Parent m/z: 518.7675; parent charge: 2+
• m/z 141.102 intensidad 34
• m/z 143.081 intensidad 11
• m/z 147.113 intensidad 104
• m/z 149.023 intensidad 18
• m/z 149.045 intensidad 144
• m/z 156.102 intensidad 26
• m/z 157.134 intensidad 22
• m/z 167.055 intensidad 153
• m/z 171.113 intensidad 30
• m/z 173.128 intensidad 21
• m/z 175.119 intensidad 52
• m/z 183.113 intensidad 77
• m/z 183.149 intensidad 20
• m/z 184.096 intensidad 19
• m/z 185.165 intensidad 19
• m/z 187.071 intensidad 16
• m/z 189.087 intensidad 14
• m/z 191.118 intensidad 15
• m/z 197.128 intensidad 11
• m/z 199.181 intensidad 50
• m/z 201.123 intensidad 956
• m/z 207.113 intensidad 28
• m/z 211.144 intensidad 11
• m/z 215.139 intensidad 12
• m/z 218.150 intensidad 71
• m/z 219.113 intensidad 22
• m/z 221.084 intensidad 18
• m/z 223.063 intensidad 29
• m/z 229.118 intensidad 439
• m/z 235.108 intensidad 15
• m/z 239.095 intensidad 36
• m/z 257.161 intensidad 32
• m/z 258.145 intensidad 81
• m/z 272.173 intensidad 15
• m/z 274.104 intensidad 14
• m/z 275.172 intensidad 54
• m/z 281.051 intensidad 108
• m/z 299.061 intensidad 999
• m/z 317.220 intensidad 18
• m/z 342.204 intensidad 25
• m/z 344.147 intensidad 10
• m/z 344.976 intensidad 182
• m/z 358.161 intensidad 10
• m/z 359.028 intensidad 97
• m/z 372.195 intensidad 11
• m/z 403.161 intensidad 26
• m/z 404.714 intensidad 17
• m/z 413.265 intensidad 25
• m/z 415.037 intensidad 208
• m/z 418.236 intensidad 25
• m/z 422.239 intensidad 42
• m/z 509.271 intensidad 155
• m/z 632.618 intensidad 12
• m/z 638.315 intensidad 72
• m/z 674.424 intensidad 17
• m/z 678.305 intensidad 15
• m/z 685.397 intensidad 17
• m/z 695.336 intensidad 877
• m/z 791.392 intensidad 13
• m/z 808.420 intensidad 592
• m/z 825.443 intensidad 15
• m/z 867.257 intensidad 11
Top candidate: DLLGESFQK
Estimated confidence: 0.99
Modified residues: none
Elemental formula: C46H73N11O16
Calculated monoisotopic mass: 1035.5237 Da
Precursor error: -3.1 ppm
Intensity explained: 57%
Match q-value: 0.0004
Organism: Mus musculus
Neutral mass: 1035.520 Da
What each peak is: 147.11: y1; 171.11: LG internal; 187.07: GE internal; 201.12: a2; 207.11: SF-CO internal; 229.12: b2; 235.11: SF internal; 257.16: y2-H2O; 258.15: y2-NH3; 274.10: GES internal; 275.17: y2; 342.20: b3; 404.71: y7²⁺; 422.24: y3; 509.27: y4; 638.32: y5; 678.31: y6-NH3; 695.34: y6; 791.39: y7-NH3; 808.42: y7

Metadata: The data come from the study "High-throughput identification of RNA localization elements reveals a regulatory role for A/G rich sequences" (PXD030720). The origin of the sample is Mus musculus. Sample conditions: material: RNA pull-down eluate from differentiated neuronal cell lysate; extract: desthiobiotinylated RNA affinity purification. Digestion of the proteins employed trypsin. Recorded on Q Exactive HF. Processing: isotope clusters collapsed and converted to charge 1; other peaks left as measured.